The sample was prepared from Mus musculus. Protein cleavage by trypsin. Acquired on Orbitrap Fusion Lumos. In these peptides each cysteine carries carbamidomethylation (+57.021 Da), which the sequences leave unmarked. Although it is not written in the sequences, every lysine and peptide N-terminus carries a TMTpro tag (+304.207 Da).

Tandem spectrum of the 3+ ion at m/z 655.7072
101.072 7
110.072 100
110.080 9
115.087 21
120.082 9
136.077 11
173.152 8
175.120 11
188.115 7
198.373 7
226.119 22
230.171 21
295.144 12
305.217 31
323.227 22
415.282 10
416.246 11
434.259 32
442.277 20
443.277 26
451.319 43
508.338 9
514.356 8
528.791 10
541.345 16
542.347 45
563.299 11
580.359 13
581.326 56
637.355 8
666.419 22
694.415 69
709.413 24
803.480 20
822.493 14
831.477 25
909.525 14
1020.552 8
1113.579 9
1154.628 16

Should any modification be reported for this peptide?
No.

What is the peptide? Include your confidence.
1. EFIHPQSIEEK	very strong, 99%

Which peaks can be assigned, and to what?
imm(Q) = 101.072; imm(H) = 110.072; imm(F) = 120.082; int(PQ) = 226.119; whole tag = 305.217; b4++ = 416.246; b1 = 434.259; y1 = 451.319; b6++ = 528.791; b7-H2O++ = 563.299; y2 = 580.359; b2 = 581.326; a3 = 666.419; b3 = 694.415; y3 = 709.413; a4 = 803.480; y4 = 822.493; b4 = 831.477; y5 = 909.525; y6-NH3 = 1020.552

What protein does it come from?
Arginyl-tRNA--protein transferase 1 (Ate1, Q9Z2A5), residues 168 to 178.

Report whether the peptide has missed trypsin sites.
No, none.

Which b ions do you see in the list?
b1, b2, b3, b4 and b6.